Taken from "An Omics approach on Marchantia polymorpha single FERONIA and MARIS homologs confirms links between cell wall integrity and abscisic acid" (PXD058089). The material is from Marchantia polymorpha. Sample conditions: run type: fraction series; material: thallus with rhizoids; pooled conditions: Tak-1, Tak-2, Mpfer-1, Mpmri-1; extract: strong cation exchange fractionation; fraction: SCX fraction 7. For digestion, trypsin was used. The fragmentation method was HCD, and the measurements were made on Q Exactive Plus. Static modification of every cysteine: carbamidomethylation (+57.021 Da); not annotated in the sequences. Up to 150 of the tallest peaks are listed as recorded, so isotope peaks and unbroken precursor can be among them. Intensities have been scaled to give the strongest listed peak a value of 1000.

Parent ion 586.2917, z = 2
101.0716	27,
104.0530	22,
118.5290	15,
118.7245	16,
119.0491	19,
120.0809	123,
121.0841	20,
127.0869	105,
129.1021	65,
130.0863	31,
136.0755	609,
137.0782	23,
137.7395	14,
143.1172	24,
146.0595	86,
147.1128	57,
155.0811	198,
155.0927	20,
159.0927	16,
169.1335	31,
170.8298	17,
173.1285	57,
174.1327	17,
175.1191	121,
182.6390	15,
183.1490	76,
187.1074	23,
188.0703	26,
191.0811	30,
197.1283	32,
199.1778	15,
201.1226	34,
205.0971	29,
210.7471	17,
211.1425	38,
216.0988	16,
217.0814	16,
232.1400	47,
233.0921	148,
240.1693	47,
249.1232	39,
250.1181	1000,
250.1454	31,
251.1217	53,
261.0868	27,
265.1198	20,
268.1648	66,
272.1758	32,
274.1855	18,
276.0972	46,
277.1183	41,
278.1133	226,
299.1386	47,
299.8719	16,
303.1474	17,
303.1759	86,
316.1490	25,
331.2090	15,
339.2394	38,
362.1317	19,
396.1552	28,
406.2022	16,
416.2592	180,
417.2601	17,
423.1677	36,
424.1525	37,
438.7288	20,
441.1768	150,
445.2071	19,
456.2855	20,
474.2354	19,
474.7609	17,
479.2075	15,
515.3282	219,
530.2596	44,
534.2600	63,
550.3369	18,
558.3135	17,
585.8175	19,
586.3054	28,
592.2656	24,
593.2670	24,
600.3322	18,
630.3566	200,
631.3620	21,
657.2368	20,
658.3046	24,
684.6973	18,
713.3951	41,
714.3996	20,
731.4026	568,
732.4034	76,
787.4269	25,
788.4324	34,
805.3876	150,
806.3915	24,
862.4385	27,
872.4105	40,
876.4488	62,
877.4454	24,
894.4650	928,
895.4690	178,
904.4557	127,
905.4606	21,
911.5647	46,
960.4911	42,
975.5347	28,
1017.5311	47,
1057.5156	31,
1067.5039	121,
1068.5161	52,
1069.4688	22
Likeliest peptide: NYYTDVLAGR
Match probability: 99%
Close rivals: none
Modified residues: none
Elemental formula: C52H78N14O17
Monoisotopic mass: 1170.5669 Da
Precursor error: +1.6 ppm
Cleavages seen: 9 of 9
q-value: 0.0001
From protein: Peroxidase (AXG93_3698s1040, A0A176VXC1)
Residues: 268-277
Species: Marchantia polymorpha
Order not shown by the fragments: none
Labelled peaks:
- imm(Y), 136.0755
- imm(Y) M+1, 137.0782
- y1, 175.1191
- TD internal, 217.0814
- y2, 232.1400
- a2, 250.1181
- a2 M+1, 251.1217
- b2-NH3, 261.0868
- YT internal, 265.1198
- b2, 278.1133
- y3, 303.1759
- TDV internal, 316.1490
- y4, 416.2592
- y4 M+1, 417.2601
- b3-H2O, 423.1677
- b3-NH3, 424.1525
- y8-H2O^2, 438.7288
- b3, 441.1768
- y5, 515.3282
- y6, 630.3566
- y6 M+1, 631.3620
- y7-H2O, 713.3951
- y7-H2O M+1, 714.3996
- y7, 731.4026
- y7 M+1, 732.4034
- y8-H2O, 876.4488
- y8-H2O M+1, 877.4454
- y8, 894.4650
- y8 M+1, 895.4690
- y9, 1057.5156